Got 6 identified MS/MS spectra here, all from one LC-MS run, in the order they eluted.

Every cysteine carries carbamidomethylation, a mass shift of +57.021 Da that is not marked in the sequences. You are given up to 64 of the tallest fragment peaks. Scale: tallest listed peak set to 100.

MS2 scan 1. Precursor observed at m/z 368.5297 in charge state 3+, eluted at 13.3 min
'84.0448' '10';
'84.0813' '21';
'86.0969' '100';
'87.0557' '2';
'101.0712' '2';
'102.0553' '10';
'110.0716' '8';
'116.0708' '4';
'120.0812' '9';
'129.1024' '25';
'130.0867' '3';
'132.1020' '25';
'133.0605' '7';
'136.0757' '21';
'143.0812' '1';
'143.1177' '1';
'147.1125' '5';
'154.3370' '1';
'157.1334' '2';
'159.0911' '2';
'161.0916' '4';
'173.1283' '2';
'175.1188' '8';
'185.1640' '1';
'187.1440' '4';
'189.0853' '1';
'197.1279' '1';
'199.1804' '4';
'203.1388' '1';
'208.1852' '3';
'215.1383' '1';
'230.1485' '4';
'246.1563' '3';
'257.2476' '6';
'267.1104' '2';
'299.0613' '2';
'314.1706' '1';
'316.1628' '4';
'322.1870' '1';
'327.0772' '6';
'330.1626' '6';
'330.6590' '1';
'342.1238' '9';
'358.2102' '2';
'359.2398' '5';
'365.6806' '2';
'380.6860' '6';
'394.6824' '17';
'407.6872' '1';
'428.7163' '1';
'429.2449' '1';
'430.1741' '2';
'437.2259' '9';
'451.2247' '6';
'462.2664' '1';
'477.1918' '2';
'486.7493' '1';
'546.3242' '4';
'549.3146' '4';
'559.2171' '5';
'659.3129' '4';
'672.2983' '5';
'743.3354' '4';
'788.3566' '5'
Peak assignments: {"86.0969": "immonium L/I", "132.1020": "y1", "136.0757": "immonium Y", "84.0813": "immonium K-NH3", "394.6824": "b6²⁺", "102.0553": "immonium E", "84.0448": "immonium E-H2O", "110.0716": "immonium H", "330.1626": "b5²⁺", "451.2247": "b7²⁺", "788.3566": "b6", "559.2171": "int. YEHE", "659.3129": "b5", "230.1485": "b2", "267.1104": "int. EH", "430.1741": "int. YEH", "203.1388": "y2", "314.1706": "int. ELA", "428.7163": "y7-H2O²⁺"}
Ranked matches:
1) TKYEHELAL: 95%
Modifications: none
Elemental formula: C50H78N12O16
Calculated mass: 1102.5659 Da
Intensity explained: 59%
From protein: Keratin, type I cytoskeletal 16 (KRT16, P08779)
Residues: 204-212
Termini: one end was not made by the enzyme

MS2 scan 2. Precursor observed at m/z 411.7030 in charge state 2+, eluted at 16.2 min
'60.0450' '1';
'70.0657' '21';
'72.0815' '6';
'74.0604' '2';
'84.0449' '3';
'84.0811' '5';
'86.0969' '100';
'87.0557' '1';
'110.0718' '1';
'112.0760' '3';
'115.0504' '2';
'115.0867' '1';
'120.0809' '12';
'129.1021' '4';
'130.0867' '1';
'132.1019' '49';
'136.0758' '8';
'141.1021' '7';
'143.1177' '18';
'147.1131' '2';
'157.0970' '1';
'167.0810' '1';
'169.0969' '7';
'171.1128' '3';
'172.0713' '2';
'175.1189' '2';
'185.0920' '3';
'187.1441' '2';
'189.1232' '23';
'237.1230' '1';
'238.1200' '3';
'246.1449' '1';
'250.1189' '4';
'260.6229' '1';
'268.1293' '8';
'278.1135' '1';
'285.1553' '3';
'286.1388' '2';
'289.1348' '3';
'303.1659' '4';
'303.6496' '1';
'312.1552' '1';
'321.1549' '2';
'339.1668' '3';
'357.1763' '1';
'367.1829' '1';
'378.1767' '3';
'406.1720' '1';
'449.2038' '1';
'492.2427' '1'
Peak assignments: {"86.0969": "immonium L/I", "132.1019": "y1", "189.1232": "y2", "70.0657": "immonium P", "136.0758": "immonium Y", "268.1293": "int. PST-H2O", "141.1021": "a2", "169.0969": "b2", "303.1659": "y4", "285.1553": "y4-H2O", "171.1128": "y2-H2O", "185.0920": "int. PS", "238.1200": "b3-H2O", "339.1668": "b4-H2O", "286.1388": "int. PST", "172.0713": "int. GGG", "115.0504": "int. GG", "74.0604": "immonium T", "357.1763": "b4", "278.1135": "int. YGG", "60.0450": "immonium S", "167.0810": "int. PS-H2O", "449.2038": "int. PSTY", "87.0557": "int. GG-CO", "157.0970": "int. PS-CO", "246.1449": "y3"}
Ranked matches:
1) APSTYGGGL: 99%
Modifications: none
Elemental formula: C36H55N9O13
Calculated mass: 821.3919 Da
Intensity explained: 76%
Termini: one end was not made by the enzyme

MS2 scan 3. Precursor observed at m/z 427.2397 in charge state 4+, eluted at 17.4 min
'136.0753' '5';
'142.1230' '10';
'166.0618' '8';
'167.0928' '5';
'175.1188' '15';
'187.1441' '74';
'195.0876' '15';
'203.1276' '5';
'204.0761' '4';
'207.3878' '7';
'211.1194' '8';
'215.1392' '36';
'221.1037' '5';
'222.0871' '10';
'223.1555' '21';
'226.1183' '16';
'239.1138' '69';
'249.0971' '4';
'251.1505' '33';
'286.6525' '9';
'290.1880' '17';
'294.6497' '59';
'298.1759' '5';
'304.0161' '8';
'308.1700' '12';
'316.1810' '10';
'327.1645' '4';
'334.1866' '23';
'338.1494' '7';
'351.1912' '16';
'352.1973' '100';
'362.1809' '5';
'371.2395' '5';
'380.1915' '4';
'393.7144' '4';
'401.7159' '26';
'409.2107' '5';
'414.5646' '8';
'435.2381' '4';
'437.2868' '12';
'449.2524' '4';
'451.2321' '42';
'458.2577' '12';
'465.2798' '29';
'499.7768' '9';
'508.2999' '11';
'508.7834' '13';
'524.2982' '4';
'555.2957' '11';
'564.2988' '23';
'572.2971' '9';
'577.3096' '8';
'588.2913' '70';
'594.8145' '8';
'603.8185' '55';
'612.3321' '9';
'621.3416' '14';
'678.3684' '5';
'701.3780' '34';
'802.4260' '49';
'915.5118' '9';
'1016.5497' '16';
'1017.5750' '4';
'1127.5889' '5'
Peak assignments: {"352.1973": "b3", "187.1441": "a2", "588.2913": "y4", "239.1138": "int. TH", "294.6497": "y4²⁺", "802.4260": "y6", "451.2321": "y3", "215.1392": "b2", "701.3780": "y5", "251.1505": "int. HL", "465.2798": "b4", "401.7159": "y6²⁺", "564.2988": "y9-NH3²⁺", "334.1866": "b3-H2O", "223.1555": "int. HL-CO", "1016.5497": "y8", "226.1183": "y3²⁺", "351.1912": "y5²⁺", "175.1188": "y1", "621.3416": "y10²⁺", "508.7834": "y8²⁺", "437.2868": "a4", "458.2577": "y7²⁺", "915.5118": "y7", "499.7768": "y8-H2O²⁺", "612.3321": "y10-H2O²⁺", "414.5646": "y10³⁺", "211.1194": "int. TH-CO", "338.1494": "y2", "1127.5889": "y9-NH3", "221.1037": "int. TH-H2O", "327.1645": "int. PQT", "449.2524": "y7-H2O²⁺"}
Ranked matches:
1) LTHLPQTLTIHLM[Dioxidation]R: 90%
Modifications: dioxidation on M13
Elemental formula: C75H128N22O21S
Calculated mass: 1704.9345 Da
Intensity explained: 76%
From protein: Ubl carboxyl-terminal hydrolase 18 (USP18, Q9UMW8)
Residues: 245-258

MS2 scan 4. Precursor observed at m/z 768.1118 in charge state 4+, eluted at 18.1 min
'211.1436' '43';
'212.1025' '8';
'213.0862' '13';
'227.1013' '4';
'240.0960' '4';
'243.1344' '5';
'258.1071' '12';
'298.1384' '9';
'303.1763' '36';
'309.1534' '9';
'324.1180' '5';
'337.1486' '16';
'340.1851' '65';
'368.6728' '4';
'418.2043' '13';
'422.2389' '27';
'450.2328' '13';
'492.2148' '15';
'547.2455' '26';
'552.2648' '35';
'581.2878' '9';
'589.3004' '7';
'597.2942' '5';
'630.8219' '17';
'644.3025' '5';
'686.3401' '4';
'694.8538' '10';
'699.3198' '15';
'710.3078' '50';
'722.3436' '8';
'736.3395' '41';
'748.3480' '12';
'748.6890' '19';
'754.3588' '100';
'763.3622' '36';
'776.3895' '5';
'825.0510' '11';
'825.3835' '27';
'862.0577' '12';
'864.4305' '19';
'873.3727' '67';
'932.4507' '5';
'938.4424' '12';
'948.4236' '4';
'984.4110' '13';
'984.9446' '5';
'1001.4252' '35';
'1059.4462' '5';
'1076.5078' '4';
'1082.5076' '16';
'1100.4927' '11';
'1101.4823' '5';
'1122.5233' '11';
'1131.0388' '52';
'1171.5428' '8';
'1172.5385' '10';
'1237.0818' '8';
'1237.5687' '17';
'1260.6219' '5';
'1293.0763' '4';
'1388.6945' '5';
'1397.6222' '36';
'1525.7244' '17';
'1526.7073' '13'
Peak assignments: {"754.3588": "y19³⁺", "873.3727": "y7", "340.1851": "int. PIE", "1131.0388": "y19²⁺", "710.3078": "y6", "211.1436": "int. PI", "736.3395": "int. PPVSHW[Dioxidation]", "303.1763": "y3", "1397.6222": "y12", "763.3622": "y13²⁺", "552.2648": "int. PIEPD", "1001.4252": "y8", "825.3835": "y21³⁺ isotope", "547.2455": "y5", "1525.7244": "y13", "337.1486": "b4-H2O", "1082.5076": "y18²⁺", "699.3198": "y12²⁺", "492.2148": "y8-H2O²⁺", "213.0862": "int. PD", "984.4110": "y8-NH3", "450.2328": "b5-H2O", "1526.7073": "b14-H2O", "418.2043": "y4", "258.1071": "b3", "1122.5233": "y19-NH3²⁺", "1100.4927": "y9", "825.0510": "y21³⁺", "1172.5385": "y10 isotope", "298.1384": "int. PEA", "1171.5428": "y10", "1237.0818": "y21²⁺", "243.1344": "int. IE", "597.2942": "b6", "1293.0763": "y22-NH3²⁺", "227.1013": "int. EP", "240.0960": "b3-H2O"}
Ranked matches:
1) EGAPIEPDPPVSHW[Dioxidation]KPEAVQYYEDGAR: 85%
Modifications: dioxidation on W14
Elemental formula: C137H197N35O46
Calculated mass: 3068.4152 Da
Intensity explained: 78%
From protein: Serine/threonine-protein phosphatase PGAM5, mitochondrial (PGAM5, Q96HS1)
Residues: 177-203

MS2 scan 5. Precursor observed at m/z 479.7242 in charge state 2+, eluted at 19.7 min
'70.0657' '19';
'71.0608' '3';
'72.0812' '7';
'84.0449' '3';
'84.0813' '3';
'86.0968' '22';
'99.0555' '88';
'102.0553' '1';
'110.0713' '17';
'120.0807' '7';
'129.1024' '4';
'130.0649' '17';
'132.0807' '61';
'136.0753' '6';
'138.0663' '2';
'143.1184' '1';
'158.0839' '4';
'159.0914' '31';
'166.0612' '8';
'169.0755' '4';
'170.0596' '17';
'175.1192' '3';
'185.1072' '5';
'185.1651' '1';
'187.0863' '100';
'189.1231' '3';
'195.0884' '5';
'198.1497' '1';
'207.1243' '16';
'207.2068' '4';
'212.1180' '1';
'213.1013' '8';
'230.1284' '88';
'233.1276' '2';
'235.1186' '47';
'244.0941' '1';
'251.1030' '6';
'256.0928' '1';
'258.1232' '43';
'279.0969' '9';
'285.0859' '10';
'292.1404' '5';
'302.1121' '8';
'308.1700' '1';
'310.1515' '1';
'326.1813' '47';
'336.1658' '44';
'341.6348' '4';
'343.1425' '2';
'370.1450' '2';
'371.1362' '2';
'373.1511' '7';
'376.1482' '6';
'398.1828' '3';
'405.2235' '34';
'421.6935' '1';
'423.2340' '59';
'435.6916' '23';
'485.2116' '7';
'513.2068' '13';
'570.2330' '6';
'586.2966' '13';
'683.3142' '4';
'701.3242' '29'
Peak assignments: {"230.1284": "a2", "423.2340": "y4", "326.1813": "y3", "258.1232": "b2", "405.2235": "y4-H2O", "159.0914": "immonium W", "701.3242": "y6", "86.0968": "immonium L/I", "70.0657": "immonium P", "110.0713": "immonium H", "586.2966": "y5", "513.2068": "int. DYPH", "373.1511": "b3", "136.0753": "immonium Y", "376.1482": "int. DYP", "292.1404": "int. PHG", "683.3142": "y6-H2O", "398.1828": "int. YPH", "189.1231": "y2", "308.1700": "y3-H2O", "212.1180": "y4²⁺"}
Ranked matches:
1) AWDYPHGL: 98%
Modifications: none
Elemental formula: C46H59N11O12
Calculated mass: 957.4345 Da
Intensity explained: 45%
From protein: Ubl carboxyl-terminal hydrolase 18 (USP18, Q9UMW8)
Residues: 47-54
Termini: one end was not made by the enzyme

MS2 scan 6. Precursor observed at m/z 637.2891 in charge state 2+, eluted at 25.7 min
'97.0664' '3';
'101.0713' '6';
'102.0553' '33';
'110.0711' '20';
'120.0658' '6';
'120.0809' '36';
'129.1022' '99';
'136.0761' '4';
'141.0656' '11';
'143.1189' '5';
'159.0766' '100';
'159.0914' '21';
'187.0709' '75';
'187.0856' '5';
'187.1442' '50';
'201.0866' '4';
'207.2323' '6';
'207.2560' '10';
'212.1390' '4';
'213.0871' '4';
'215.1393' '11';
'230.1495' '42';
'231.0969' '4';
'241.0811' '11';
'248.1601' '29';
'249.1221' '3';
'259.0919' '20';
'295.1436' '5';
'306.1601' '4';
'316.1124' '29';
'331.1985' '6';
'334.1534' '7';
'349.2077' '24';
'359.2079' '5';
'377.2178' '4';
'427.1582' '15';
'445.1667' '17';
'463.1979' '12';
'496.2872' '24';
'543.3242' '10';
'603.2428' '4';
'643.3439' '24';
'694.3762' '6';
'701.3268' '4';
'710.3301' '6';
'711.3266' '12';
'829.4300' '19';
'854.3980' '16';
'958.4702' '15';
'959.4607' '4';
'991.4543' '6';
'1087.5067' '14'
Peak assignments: {"159.0766": "a2", "187.0709": "b2", "230.1495": "y2-H2O", "120.0809": "immonium F", "102.0553": "y1-H2O", "316.1124": "b3", "248.1601": "y2", "643.3439": "y5", "349.2077": "y3", "159.0914": "immonium W", "259.0919": "int. EE", "829.4300": "y6", "958.4702": "y7", "1087.5067": "y8", "463.1979": "int. EWF", "241.0811": "int. EE-H2O", "334.1534": "int. WF", "331.1985": "y3-H2O", "120.0658": "y1", "295.1436": "int. FF", "359.2079": "int. FTK-H2O", "306.1601": "int. WF-CO", "231.0969": "int. EE-CO", "201.0866": "int. AE", "377.2178": "int. FTK", "249.1221": "int. FT"}
Ranked matches:
1) DAEEWFFTKT: 99%
Modifications: none
Elemental formula: C60H80N12O19
Calculated mass: 1272.5663 Da
Intensity explained: 60%
From protein: Keratin, type I cytoskeletal 14 (KRT14, P02533)
Residues: 301-310
Termini: one end was not made by the enzyme

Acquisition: The sample is from Homo sapiens. The study asks which features make USP18 specific for deconjugating ISG15, by comparison with its inactive paralog USP41. For mass spectrometry, USP18 was expressed in HEK293T cells, pulled down by FLAG immunoprecipitation (with FLAG-tagged ISG15), and the USP18 gel band was analysed for interactors and post-translational modifications against a control pulldown. HEK293T cells transfected with USP18 ± 6HF-ISG15; anti-FLAG IP, SDS-PAGE, USP18 band excised, in-gel trypsin digest, C18 desalting; Easy nLC 1200, EasySpray C18 45 min gradient, Q Exactive HF DDA top15 HCD. Conditions of this sample: strain: HEK293T; material: cells (immunoprecipitate gel band); extract: anti-FLAG immunoprecipitation. Peptides were generated by digestion with trypsin. Spectra were acquired by HCD fragmentation; the instrument was Q Exactive HF.